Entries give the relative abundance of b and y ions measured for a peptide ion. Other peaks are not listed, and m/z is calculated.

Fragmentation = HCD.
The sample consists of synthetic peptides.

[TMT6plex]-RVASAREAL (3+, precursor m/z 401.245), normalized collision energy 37
peak 132.102 I=93 <y1>
peak 193.639 I=98 <b1^2>
peak 203.139 I=27 <y2>
peak 243.174 I=7 <b2^2>
peak 278.692 I=10 <b3^2>
peak 322.208 I=34 <b4^2>
peak 357.727 I=56 <b5^2>
peak 386.271 I=10 <b1>
peak 435.777 I=7 <b6^2>
peak 488.283 I=22 <y4>
peak 500.298 I=7 <b7^2>
peak 559.320 I=49 <y5>
peak 643.409 I=2 <b4>
peak 646.352 I=100 <y6>
peak 714.446 I=15 <b5>
peak 717.389 I=61 <y7>
peak 816.457 I=29 <y8>

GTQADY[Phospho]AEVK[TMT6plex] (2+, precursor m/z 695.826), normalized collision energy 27
peak 159.076 I=4 <b2>
peak 287.135 I=24 <b3>
peak 358.172 I=21 <b4>
peak 376.276 I=100 <y1>
peak 473.199 I=11 <b5>
peak 475.344 I=46 <y2>
peak 517.244 I=6 <y6^2>
peak 552.762 I=10 <y7^2>
peak 604.387 I=43 <y3>
peak 616.792 I=21 <y8^2>
peak 675.424 I=54 <y4>
peak 716.229 I=11 <b6>
peak 787.266 I=10 <b7>
peak 916.308 I=8 <b8>
peak 918.453 I=29 <y5>
peak 1015.377 I=5 <b9>
peak 1033.480 I=49 <y6>
peak 1104.518 I=41 <y7>

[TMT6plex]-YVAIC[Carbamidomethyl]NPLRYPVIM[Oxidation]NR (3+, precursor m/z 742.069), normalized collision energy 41
peak 175.119 I=44 <y1>
peak 289.162 I=15 <y2>
peak 393.234 I=48 <b1>
peak 492.302 I=43 <b2>
peak 563.339 I=100 <b3>
peak 658.871 I=42 <b9^2>
peak 676.423 I=59 <b4>
peak 740.403 I=34 <b10^2>
peak 788.929 I=17 <b11^2>
peak 836.454 I=36 <b5>
peak 838.463 I=56 <b12^2>
peak 895.005 I=16 <b13^2>
peak 950.497 I=58 <b6>
peak 1160.634 I=13 <b8>

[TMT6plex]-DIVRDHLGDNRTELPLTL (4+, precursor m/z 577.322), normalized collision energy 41
peak 132.102 I=37 <y1>
peak 233.150 I=36 <y2>
peak 345.197 I=9 <b1>
peak 357.229 I=6 <b4^2>
peak 414.742 I=32 <b5^2>
peak 458.281 I=4 <b2>
peak 483.272 I=7 <b6^2>
peak 493.604 I=2 <y13^3>
peak 507.609 I=6 <b11^3>
peak 539.814 I=3 <b7^2>
peak 541.292 I=7 <b12^3>
peak 557.350 I=2 <b3>
peak 568.325 I=3 <b8^2>
peak 583.980 I=7 <y15^3>
peak 584.306 I=100 <b13^3>
peak 586.320 I=3 <y10^2>
peak 617.002 I=7 <y16^3>
peak 622.001 I=30 <b14^3>
peak 625.838 I=44 <b9^2>
peak 654.352 I=47 <b15^3>
peak 654.697 I=51 <y17^3>
peak 682.860 I=2 <b10^2>
peak 692.046 I=11 <b16^3>
peak 828.478 I=2 <b5>
peak 875.955 I=6 <b13^2>
peak 925.000 I=3 <y16^2>
peak 932.497 I=2 <b14^2>

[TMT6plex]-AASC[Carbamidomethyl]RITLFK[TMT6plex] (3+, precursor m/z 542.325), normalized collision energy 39
peak 262.176 I=2 <y2^2>
peak 301.207 I=25 <b1>
peak 372.244 I=26 <b2>
peak 376.276 I=68 <y1>
peak 388.208 I=56 <b5^2>
peak 444.750 I=3 <b6^2>
peak 459.276 I=36 <b3>
peak 495.274 I=10 <b7^2>
peak 503.834 I=4 <y6^2>
peak 523.344 I=100 <y2>
peak 551.816 I=10 <b8^2>
peak 583.849 I=6 <y7^2>
peak 619.307 I=14 <b4>
peak 625.350 I=11 <b9^2>
peak 627.366 I=9 <y8^2>
peak 636.428 I=36 <y3>
peak 662.884 I=22 <y9^2>
peak 737.476 I=52 <y4>
peak 850.560 I=20 <y5>
peak 1102.624 I=2 <b8>

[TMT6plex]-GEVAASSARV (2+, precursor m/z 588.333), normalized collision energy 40
peak 118.086 I=6 <y1>
peak 274.187 I=12 <y2>
peak 287.192 I=31 <b1>
peak 345.224 I=12 <y3>
peak 416.234 I=95 <b2>
peak 432.257 I=9 <y4>
peak 515.303 I=75 <b3>
peak 519.289 I=7 <y5>
peak 529.793 I=9 <b9^2>
peak 586.340 I=100 <b4>
peak 590.326 I=10 <y6>
peak 657.377 I=56 <b5>
peak 661.363 I=33 <y7>
peak 744.409 I=34 <b6>
peak 760.431 I=16 <y8>
peak 831.441 I=18 <b7>
peak 889.474 I=7 <y9>